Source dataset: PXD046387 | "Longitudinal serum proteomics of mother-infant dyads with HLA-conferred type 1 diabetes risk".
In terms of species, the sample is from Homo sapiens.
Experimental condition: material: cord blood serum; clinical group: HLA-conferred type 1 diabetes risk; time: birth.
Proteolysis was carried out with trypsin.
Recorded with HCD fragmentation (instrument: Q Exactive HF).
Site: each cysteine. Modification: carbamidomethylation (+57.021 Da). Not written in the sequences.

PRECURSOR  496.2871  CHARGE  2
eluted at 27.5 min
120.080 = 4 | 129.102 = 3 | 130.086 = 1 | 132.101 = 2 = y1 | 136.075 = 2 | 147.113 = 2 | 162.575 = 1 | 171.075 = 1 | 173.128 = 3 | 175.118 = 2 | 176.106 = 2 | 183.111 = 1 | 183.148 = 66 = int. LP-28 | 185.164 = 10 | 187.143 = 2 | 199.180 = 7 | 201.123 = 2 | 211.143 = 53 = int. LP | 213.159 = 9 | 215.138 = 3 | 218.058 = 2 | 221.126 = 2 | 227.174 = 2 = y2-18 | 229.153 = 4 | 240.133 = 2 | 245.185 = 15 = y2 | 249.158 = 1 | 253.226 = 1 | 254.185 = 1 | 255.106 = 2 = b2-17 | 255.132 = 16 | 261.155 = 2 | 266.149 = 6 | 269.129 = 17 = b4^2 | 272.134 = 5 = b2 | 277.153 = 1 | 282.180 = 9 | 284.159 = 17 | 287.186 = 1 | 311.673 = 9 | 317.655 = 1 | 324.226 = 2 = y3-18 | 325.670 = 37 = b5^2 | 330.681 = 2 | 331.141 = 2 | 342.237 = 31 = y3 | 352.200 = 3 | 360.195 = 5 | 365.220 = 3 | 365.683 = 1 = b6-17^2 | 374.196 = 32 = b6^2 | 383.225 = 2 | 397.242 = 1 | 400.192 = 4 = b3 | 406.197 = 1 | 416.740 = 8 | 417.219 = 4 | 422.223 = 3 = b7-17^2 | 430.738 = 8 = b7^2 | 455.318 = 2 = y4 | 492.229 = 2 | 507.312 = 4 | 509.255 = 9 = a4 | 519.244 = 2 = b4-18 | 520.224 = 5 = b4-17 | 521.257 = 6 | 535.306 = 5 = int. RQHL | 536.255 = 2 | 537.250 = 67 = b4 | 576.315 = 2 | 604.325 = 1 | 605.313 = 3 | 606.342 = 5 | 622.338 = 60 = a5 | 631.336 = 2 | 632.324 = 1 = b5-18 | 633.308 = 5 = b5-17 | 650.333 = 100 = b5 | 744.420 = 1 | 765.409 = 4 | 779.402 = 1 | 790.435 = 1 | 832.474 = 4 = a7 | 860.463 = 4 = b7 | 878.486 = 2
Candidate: DRQHLPLI - near certain, 99%
Calculated monoisotopic mass: 990.5611 Da
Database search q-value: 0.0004
Protein: Fibrinogen alpha chain (FGA, P02671)
Protein positions: 217-224
Neutral mass: 990.560 Da
Termini: one end was not made by the enzyme
Residues the ladder does not order: D1-R2